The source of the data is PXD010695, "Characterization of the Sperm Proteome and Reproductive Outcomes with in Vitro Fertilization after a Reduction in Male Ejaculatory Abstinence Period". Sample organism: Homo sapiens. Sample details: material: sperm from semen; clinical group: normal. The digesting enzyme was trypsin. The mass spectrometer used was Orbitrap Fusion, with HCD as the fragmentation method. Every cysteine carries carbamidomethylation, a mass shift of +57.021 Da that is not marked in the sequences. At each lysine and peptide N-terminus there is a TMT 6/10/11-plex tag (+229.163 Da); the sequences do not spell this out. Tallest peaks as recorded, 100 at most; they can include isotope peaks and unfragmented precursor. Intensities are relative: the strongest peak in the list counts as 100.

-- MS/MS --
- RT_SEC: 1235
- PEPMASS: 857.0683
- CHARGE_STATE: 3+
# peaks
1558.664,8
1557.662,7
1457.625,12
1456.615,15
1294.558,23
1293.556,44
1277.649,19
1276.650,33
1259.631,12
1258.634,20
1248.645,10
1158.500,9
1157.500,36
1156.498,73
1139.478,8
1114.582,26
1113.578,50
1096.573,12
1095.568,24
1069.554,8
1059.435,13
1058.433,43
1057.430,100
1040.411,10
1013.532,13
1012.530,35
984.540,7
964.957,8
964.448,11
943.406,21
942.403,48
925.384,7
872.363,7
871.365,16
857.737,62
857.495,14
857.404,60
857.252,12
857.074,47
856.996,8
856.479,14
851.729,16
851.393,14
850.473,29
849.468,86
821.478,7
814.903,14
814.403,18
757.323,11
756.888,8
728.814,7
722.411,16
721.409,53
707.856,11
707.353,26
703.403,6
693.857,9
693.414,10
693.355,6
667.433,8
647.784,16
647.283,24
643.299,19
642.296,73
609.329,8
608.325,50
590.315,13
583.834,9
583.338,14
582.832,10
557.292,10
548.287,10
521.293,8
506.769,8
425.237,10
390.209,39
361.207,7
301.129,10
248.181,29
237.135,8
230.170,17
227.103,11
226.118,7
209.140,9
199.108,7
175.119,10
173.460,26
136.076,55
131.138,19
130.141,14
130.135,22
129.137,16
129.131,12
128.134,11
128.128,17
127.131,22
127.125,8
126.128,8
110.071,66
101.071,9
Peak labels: 101.07 immonium Q, 110.07 immonium H, 126.13 reporter ion, 127.13 reporter ion, 127.13 reporter ion, 128.13 reporter ion, 128.13 reporter ion, 129.13 reporter ion, 129.14 reporter ion, 130.14 reporter ion, 130.14 reporter ion, 131.14 reporter ion, 136.08 immonium Y, 175.12 y(1), 209.14 int(HV-28), 230.17 intact tag, 237.14 int(HV), 301.13 int(YH), 390.21 y(3), 521.29 b(3), 590.32 b(4)-18, 608.33 b(4), 609.33 b(4) isotope, 642.30 y(5), 643.30 y(5) isotope, 647.28 y(11)^2+, 647.78 y(11)^2+ isotope, 693.41 a(5), 703.40 b(5)-18, 707.35 b(10)^2+, 707.86 b(10)^2+ isotope, 721.41 b(5), 722.41 b(5) isotope, 728.81 y(12)^2+, 756.89 b(11)^2+, 757.32 y(6), 814.40 b(12)^2+, 814.90 b(12)^2+ isotope, 821.48 a(6), 849.47 b(6), 850.47 b(6) isotope, 851.39 precursor-17^3+, 851.73 precursor-17^3+ isotope, 857.07 precursor^3+, 857.40 precursor^3+ isotope, 857.74 precursor^3+ 2nd isotope, 871.37 y(7), 872.36 y(7) isotope, 925.38 y(8)-17, 942.40 y(8), 943.41 y(8) isotope, 964.45 b(15)^2+, 964.96 b(15)^2+ isotope, 984.54 a(7), 1012.53 b(7), 1013.53 b(7) isotope, 1040.41 y(9)-17, 1057.43 y(9), 1058.43 y(9) isotope, 1059.44 y(9) 2nd isotope, 1095.57 b(8)-18, 1096.57 b(8)-18 isotope, 1113.58 b(8), 1114.58 b(8) isotope, 1139.48 y(10)-17, 1156.50 y(10), 1157.50 y(10) isotope, 1158.50 y(10) 2nd isotope, 1248.65 a(9), 1258.63 b(9)-18, 1259.63 b(9)-18 isotope, 1276.65 b(9), 1277.65 b(9) isotope, 1293.56 y(11), 1294.56 y(11) isotope, 1456.62 y(12), 1457.63 y(12) isotope, 1557.66 y(13), 1558.66 y(13) isotope
Sequence: GSFSIQYTYHVDANDHDQSR
Confidence: almost certain, 99%
Also possible: none found
Modified residues: only the fixed ones | Molecular formula: C108[13C]4H162N31[15N]O38 | Calculated mass: 2568.1832 Da | Organism: Homo sapiens | Order not shown by the fragments: G1-F3, H16-D17, Q18-S19